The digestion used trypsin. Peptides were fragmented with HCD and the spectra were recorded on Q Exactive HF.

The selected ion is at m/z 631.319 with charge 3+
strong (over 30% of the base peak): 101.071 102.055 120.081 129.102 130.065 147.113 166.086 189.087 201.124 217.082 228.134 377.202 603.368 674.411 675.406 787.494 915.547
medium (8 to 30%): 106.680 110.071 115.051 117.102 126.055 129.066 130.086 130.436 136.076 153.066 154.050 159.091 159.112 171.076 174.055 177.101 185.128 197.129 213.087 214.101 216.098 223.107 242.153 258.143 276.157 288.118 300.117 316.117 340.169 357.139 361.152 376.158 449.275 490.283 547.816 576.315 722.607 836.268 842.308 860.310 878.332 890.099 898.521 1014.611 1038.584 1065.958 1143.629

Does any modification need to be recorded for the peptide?
None to report.

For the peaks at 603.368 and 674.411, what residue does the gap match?
A gap of 71.043 fits alanine (A), residue mass 71.037.

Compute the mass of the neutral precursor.
The value is 1890.935 Da, the product of (m/z − 1.00728) and 3.

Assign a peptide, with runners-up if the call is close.
SEADTGSTEVQIALLTEK
Reliability: near certain, 99%

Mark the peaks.
* 217.08 = b2
* 674.41 = y6
* 189.09 = a2
* 787.49 = y7
* 102.06 = imm. E
* 377.20 = y3
* 603.37 = y5
* 101.07 = imm. Q
* 915.55 = y8
* 129.10 = y1-H2O
* 147.11 = y1
* 898.52 = y8-NH3
* 130.09 = y1-NH3
* 288.12 = b3
* 490.28 = y4
* 1014.61 = y9
* 860.31 = b9-H2O
* 878.33 = b9
* 258.14 = y2-H2O
* 449.28 = y8-H2O++
* 276.16 = y2

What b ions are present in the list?
b2, b3 and b9.